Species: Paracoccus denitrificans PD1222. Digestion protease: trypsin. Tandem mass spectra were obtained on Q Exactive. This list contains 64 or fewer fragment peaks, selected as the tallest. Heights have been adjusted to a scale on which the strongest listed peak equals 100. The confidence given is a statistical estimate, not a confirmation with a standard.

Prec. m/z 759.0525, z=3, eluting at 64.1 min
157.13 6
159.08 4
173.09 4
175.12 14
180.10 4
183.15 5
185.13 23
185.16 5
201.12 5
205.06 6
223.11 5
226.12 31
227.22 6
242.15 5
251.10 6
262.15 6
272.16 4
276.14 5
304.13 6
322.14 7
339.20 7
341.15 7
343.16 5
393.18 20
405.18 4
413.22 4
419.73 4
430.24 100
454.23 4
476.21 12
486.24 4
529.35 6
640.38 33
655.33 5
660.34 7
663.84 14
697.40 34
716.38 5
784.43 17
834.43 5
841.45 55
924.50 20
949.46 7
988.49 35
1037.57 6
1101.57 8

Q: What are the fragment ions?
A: y1 +R (175.12); y2 +S (262.15); y4 +PA (430.24); y6 +PI (640.38); y7 +G (697.40); y8 +S (784.43); y9 +G (841.45); y10 +M[+15.9949] (988.49); y11 +I (1101.57); y13(2+) +PQ (663.84); b2 +IA (185.13); b3 +S (272.16); b9 (834.43); b10 +D (949.46); y4-NH3 (413.22); y10-CH4SO (924.50); y10-NH3(2+) (486.24); y11-CH4SO (1037.57); y13-NH3(2+) (655.33); b7-H2O (660.34); a2 (157.13); int(AS) (159.08); int(AT) (173.09); int(M[+15.9949]G) (205.06); int(SY-CO) (223.11); int(PQ) (226.12); int(QI) (242.15); int(SY) (251.10); int(ASY-H2O) (304.13); int(ASY) (322.14); int(PQI) (339.20); int(DPQ) (341.15); int(AGVD) (343.16); int(ASYA) (393.18); int(IM[+15.9949]GS) (405.18); int(DPQI) (454.23)

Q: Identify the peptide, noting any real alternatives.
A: IASYATAGVDPQIM[+15.9949]GSGPIPASR
Confidence in the match: 99%
Alternatives: none in contention